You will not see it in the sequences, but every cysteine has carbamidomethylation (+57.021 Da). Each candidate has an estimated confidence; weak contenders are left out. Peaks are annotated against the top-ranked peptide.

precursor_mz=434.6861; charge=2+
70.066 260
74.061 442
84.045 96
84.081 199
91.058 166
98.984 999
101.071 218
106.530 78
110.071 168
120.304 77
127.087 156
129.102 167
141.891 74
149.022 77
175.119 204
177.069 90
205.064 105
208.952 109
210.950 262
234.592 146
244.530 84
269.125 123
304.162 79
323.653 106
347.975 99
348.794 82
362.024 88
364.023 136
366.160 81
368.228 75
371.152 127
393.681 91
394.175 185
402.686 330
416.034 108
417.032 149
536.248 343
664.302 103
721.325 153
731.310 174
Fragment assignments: 175.12 y1, 304.16 y2, 536.25 y4, 664.30 y5, 721.33 y6, 205.06 b2, 323.65 y5-18^2+, 269.13 b3-64, 177.07 a2, 402.69 precursor-64^2+, 74.06 immonium T, 84.05 immonium E-18, 101.07 immonium Q
Candidate: M[Oxidation]GQTMER
Match confidence: firm
Monoisotopic mass: 867.3579 Da | Mass error: -0.3 ppm | Bond coverage: 5 of 6

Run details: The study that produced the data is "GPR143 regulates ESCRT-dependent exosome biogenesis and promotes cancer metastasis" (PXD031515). The material is from Homo sapiens. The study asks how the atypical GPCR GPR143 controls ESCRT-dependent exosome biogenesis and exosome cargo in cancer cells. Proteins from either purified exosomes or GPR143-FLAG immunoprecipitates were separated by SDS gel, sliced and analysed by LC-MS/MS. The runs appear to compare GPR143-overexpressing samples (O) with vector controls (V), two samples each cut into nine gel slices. Data were collected on Q Exactive.